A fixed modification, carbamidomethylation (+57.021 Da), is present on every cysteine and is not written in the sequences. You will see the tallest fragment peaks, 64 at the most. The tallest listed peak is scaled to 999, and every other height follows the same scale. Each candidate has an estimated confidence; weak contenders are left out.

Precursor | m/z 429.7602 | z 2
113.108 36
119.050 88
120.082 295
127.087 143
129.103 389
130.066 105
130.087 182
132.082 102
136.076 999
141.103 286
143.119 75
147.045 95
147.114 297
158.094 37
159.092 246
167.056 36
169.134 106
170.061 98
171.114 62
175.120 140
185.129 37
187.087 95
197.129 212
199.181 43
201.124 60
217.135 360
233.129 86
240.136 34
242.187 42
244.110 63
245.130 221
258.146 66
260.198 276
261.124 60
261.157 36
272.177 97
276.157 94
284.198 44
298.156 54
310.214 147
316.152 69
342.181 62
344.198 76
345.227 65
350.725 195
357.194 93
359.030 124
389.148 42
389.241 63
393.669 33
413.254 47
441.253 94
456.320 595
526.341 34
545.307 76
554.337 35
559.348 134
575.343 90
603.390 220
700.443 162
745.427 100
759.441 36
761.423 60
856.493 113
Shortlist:
* IWGLIEK | firm
Chemical formula: C42H67N9O10
Matched intensity: 21%
Bond coverage: 6 of 6
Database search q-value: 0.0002
From protein: Uncharacterized protein (CAALFM_C500160WA, A0A1D8PMU3)
Residues: 227-233
Protein's organism: Candida albicans
Observed mass: 857.506 Da
Order taken from the database: none
Assigned peaks: 129.103 -> y1-H2O, 130.087 -> y1-NH3, 147.114 -> y1, 159.092 -> immonium W, 258.146 -> y2-H2O, 272.177 -> a2, 276.157 -> y2, 357.194 -> b3, 389.241 -> y3, 559.348 -> y5, 745.427 -> y6

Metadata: The origin of the sample is Candida albicans. Experimental condition: material: isolated mitochondria; extract: FASP trypsin digest. The digesting enzyme was trypsin. MS instrument: LTQ Orbitrap Elite | fragmentation: HCD.